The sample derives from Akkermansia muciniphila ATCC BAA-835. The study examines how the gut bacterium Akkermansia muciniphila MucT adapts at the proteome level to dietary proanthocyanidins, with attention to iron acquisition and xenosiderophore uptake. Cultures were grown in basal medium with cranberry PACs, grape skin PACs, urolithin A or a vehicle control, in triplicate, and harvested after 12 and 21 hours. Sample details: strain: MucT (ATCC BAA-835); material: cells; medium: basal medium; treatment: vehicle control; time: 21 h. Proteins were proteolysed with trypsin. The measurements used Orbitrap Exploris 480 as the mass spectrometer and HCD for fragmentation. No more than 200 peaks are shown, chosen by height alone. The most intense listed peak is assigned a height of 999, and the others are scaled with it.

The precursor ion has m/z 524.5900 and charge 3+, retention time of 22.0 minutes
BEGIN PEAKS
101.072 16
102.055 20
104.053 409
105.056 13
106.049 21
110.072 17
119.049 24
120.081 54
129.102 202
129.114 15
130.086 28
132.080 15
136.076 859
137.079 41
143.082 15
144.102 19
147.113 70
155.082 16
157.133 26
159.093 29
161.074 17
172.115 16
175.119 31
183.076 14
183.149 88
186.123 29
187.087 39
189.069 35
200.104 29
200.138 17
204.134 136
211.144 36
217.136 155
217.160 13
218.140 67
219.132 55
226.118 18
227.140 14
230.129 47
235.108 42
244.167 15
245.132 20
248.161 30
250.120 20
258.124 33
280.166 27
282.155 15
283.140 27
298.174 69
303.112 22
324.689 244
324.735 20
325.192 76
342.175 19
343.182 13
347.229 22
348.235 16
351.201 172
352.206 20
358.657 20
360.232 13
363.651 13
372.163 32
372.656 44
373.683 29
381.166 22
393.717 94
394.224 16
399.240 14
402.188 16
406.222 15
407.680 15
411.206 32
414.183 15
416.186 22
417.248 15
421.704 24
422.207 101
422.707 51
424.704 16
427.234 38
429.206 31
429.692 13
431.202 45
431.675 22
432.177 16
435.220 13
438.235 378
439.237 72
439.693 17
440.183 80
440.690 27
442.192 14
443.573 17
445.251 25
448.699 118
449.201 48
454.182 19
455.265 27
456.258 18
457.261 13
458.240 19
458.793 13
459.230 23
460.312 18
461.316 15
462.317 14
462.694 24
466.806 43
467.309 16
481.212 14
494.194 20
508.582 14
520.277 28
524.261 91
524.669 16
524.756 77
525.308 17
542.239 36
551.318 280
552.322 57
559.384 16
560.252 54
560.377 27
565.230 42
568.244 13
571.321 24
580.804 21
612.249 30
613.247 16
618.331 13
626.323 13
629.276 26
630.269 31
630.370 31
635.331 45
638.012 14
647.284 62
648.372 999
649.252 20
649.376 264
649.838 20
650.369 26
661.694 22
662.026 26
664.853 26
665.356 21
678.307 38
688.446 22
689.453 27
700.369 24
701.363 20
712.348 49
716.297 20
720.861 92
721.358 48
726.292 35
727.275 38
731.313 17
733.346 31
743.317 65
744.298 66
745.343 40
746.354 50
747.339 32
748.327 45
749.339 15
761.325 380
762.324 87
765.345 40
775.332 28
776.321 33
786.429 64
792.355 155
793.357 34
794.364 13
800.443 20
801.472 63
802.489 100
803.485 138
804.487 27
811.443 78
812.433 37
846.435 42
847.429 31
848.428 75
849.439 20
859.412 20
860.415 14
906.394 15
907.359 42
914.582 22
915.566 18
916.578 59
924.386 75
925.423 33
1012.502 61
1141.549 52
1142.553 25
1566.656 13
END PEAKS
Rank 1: MGNKESNYPLSFGK
Confidence: high
Formula: C69H106N18O22S
Matched intensity: 59%
Cleavages seen: 13 of 13
Protein match: Sulfatase (Amuc_1755, B2UML7)
Location: 367-380
Taxon: Akkermansia muciniphila
Order not shown by the fragments: none
Ions assigned: y1 at 147.113; y2 at 204.134; y3 at 351.201; y4 at 438.235; y5 at 551.318; y6 at 648.372; y6^2+ at 324.689; y7 at 811.443; y7^2+ at 406.222; y9 at 1012.502; y10 at 1141.549; y11^2+ at 635.331; y13^2+ at 720.861; b2 at 189.069; b3 at 303.112; b4 at 431.202; b5 at 560.252; b6 at 647.284; b7 at 761.325; b7^2+ at 381.166; b8 at 924.386; b8^2+ at 462.694; y1-H2O at 129.102; y1-NH3 at 130.086; y2-H2O at 186.123; y11-H2O^2+ at 626.323; y13-NH3^2+ at 712.348; b4-NH3 at 414.183; b5-H2O at 542.239; b6-H2O at 629.276; b7-H2O at 743.317; b7-NH3 at 744.298; b7-H2O^2+ at 372.163; b7-NH3^2+ at 372.656; b8-NH3 at 907.359; b8-NH3^2+ at 454.182; a2 at 161.074; int PL-CO at 183.149; int PL at 211.144; int SF at 235.108; int PLS-H2O at 280.166; int PLS at 298.174; int GNKE at 429.206; immonium E at 102.055; immonium M at 104.053; immonium F at 120.081; immonium Y at 136.076; immonium M M+1 at 105.056; immonium Y M+1 at 137.079; y6^2+ M+1 at 325.192; y3 M+1 at 352.206; y4 M+1 at 439.237; y5 M+1 at 552.322; y6 M+1 at 649.376; y13^2+ M+1 at 721.358; b7 M+1 at 762.324; y10 M+1 at 1142.553